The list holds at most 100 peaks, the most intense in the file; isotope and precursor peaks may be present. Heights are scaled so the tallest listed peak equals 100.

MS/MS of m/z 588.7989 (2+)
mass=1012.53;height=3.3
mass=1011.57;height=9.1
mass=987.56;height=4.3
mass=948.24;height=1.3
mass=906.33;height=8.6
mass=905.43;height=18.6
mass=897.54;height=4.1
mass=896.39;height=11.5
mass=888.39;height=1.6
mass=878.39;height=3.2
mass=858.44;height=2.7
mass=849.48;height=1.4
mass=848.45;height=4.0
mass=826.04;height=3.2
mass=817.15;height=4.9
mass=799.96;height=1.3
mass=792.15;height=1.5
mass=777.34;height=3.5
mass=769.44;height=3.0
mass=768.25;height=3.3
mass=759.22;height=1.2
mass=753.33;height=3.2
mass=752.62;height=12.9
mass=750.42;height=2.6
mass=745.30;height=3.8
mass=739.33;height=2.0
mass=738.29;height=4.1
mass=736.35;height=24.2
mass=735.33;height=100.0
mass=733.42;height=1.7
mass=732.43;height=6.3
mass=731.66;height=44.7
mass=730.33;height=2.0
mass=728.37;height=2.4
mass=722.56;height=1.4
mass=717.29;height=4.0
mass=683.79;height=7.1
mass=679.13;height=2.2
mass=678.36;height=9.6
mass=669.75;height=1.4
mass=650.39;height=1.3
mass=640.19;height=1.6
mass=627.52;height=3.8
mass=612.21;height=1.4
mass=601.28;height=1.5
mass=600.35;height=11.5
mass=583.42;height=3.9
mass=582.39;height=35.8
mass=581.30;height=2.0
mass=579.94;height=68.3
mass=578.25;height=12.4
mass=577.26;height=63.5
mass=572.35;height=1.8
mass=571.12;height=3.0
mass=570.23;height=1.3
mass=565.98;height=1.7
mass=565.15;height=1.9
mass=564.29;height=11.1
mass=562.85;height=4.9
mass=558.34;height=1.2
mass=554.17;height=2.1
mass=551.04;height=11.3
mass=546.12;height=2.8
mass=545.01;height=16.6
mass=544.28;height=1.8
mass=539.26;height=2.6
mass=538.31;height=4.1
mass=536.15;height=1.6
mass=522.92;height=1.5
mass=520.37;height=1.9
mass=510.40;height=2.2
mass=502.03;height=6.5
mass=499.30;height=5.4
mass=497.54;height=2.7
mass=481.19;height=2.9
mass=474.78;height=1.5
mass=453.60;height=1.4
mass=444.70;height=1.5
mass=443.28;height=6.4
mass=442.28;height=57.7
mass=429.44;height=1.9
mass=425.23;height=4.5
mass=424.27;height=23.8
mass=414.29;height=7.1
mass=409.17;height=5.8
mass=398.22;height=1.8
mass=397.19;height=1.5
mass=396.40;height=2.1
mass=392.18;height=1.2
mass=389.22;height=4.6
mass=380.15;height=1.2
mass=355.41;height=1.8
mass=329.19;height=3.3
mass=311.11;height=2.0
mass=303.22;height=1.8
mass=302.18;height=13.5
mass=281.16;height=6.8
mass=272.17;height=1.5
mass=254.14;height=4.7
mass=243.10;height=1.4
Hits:
#1 GTIGIGTPAQDF [0.99]
Theoretical neutral mass: 1175.5823 Da | Share of listed intensity explained: 67% | Bond coverage: 8 of 11 | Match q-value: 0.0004 | Measured neutral mass: 1175.583 Da
Fragment assignments: 281.16 (y(2)), 409.17 (y(3)), 577.26 (y(5)), 678.36 (y(6)), 735.33 (y(7)), 848.45 (y(8)), 905.43 (y(9)), 329.19 (b(4)), 442.28 (b(5)), 499.30 (b(6)), 600.35 (b(7)), 896.39 (b(10)), 1011.57 (b(11)), 717.29 (y(7)-H2O), 254.14 (b(3)-H2O), 424.27 (b(5)-H2O), 481.19 (b(6)-H2O), 582.39 (b(7)-H2O), 750.42 (b(9)-H2O), 878.39 (b(10)-H2O), 414.29 (a(5)), 579.94 (precursor-H2O²⁺), 425.23 (b(5)-H2O iso1), 443.28 (b(5) iso1), 578.25 (y(5) iso1), 583.42 (b(7)-H2O iso1), 601.28 (b(7) iso1), 736.35 (y(7) iso1), 849.48 (y(8) iso1), 897.54 (b(10) iso1), 906.33 (y(9) iso1), 1012.53 (b(11) iso1)

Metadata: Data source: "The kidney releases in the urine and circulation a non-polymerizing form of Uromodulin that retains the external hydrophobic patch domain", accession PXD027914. The biological source of the sample is Homo sapiens. Experimental condition: method: Orbitrap Fusion Lumos, chymotrypsin digest, CID. The proteins were cleaved with chymotrypsin. Fragmentation: CID. Expect fragment mass errors of up to 0.5 m/z.